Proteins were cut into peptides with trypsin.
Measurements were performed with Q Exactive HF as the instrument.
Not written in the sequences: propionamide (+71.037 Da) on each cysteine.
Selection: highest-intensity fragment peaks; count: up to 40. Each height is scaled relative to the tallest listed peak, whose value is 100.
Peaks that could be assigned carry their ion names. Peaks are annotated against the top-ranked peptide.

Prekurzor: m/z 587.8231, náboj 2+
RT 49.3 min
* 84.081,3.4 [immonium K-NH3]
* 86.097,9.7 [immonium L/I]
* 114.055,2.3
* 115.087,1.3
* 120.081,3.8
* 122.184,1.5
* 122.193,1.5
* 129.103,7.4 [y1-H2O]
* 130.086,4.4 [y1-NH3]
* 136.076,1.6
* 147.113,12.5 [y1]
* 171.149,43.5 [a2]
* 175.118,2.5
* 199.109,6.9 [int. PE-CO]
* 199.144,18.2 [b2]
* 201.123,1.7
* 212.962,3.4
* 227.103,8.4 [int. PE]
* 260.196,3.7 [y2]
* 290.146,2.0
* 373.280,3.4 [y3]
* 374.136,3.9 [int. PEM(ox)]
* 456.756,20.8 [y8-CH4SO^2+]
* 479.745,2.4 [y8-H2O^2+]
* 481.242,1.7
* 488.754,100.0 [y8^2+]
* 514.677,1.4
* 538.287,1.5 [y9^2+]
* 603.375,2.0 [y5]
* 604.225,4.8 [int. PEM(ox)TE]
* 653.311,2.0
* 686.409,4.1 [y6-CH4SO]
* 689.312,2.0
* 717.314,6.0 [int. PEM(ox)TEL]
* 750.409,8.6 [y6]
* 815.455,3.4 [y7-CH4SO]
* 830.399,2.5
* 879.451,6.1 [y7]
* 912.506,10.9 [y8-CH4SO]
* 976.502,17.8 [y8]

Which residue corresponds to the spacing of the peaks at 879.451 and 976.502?
The spacing of 97.051 matches proline (P), whose residue mass is 97.053.

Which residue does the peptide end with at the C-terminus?
K, that is, lysine.

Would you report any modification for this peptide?
Yes, oxidation on M5.

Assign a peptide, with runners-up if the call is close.
1) VVPEM(ox)TELLK - confident

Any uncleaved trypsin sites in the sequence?
None were missed.

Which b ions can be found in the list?
b2.

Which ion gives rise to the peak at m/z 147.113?
For m/z 147.113, the assignment is y1: the last residue (K), charge 1+.

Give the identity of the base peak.
m/z 488.754 is assigned as y8^2+, that is, the last 8 residues (PEMTELLK), charge 2+.